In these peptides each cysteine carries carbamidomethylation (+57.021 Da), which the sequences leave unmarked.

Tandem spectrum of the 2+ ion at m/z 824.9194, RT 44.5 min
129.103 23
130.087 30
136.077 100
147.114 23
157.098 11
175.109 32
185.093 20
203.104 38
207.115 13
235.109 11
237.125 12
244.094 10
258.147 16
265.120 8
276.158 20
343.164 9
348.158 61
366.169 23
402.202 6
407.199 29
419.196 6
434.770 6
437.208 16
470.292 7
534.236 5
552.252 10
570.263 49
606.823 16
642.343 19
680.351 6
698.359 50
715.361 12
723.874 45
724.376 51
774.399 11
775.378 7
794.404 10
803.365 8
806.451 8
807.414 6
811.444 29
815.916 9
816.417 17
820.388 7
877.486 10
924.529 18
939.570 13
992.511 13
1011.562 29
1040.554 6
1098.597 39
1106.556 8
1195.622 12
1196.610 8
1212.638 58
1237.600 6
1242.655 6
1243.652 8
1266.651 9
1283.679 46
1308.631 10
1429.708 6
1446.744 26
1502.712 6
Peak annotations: y1-H2O = 129.103 | y1-NH3 = 130.087 | Y immonium = 136.077 | y1 = 147.114 | a2 = 175.109 | b2-H2O = 185.093 | b2 = 203.104 | int YA-CO = 207.115 | int YA = 235.109 | int TY-CO = 237.125 | y2-H2O = 258.147 | int TY = 265.120 | y2 = 276.158 | b3-H2O = 348.158 | b3 = 366.169 | int NSSL = 402.202 | y3 = 407.199 | b4-H2O = 419.196 | b4 = 437.208 | y4-H2O = 552.252 | y4 = 570.263 | y10 2+ = 606.823 | y11 2+ = 642.343 | y5-H2O = 680.351 | y5 = 698.359 | y12-NH3 2+ = 715.361 | y12 2+ = 723.874 | y12 2+ 13C = 724.376 | y13 2+ = 774.399 | y6 = 811.444 | precursor-H2O 2+ = 815.916 | precursor-H2O 2+ 13C = 816.417 | b8-H2O = 820.388 | y7 = 924.529 | y8 = 1011.562 | y9 = 1098.597 | y10-NH3 = 1195.622 | y10 = 1212.638 | b11 = 1242.655 | b11 13C = 1243.652 | y11-NH3 = 1266.651 | y11 = 1283.679 | y12-NH3 = 1429.708 | y12 = 1446.744
Likeliest peptide: TTYANSSLIKYMEK
Confidence in the match: 99%
Lower-ranked matches: none found
Modified residues: none
Molecular formula: C73H117N17O24S
Monoisotopic mass: 1647.8178 Da
Error: +3.9 ppm
Explained intensity: 87%
Protein: Cyclin-dependent kinase 19 (CDK19, Q9BWU1)
Protein positions: 286-299
Observed mass: 1647.824 Da
Stretches of unproven order: none

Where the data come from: The sample originates from Homo sapiens. Proteolysis: trypsin. These are HCD spectra.